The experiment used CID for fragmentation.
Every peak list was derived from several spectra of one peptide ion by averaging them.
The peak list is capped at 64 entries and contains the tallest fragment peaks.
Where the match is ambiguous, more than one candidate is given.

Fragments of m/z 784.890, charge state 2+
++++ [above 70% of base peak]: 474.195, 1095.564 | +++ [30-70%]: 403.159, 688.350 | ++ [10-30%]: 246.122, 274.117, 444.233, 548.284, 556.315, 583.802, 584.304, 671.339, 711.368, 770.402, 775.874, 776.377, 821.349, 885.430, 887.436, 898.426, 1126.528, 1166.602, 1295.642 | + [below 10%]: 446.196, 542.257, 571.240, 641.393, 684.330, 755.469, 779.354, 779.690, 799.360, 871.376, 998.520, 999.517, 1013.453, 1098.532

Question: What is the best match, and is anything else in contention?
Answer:
1) C(+57.02)LEAPLDVDIPGGGR: 99%

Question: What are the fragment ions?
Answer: 1095.564 is y11; 474.195 is b4; 403.159 is b3; 548.284 is y11++; 885.430 is y9; 246.122 is a2; 556.315 is y6; 671.339 is y7; 1166.602 is y12; 274.117 is b2; 1295.642 is y13; 770.402 is y8; 584.304 is y12++ M+1; 776.377 is precursor-NH3++; 1126.528 is b10; 775.874 is precursor-H2O++; 583.802 is y12++; 898.426 is b8; 571.240 is b5; 446.196 is a4; 1013.453 is b9; 684.330 is b6; 799.360 is b7; 999.517 is y10 M+1; 998.520 is y10; 1098.532 is a10

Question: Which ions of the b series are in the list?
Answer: b2, b3, b4, b5, b6, b7, b8, b9 and b10.

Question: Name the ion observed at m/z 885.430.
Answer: Assignment for m/z 885.430: y9, i.e. the last 9 residues (DVDIPGGGR), charge 1+.

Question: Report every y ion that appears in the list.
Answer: y6, y7, y8, y9, y10, y11, y12 and y13.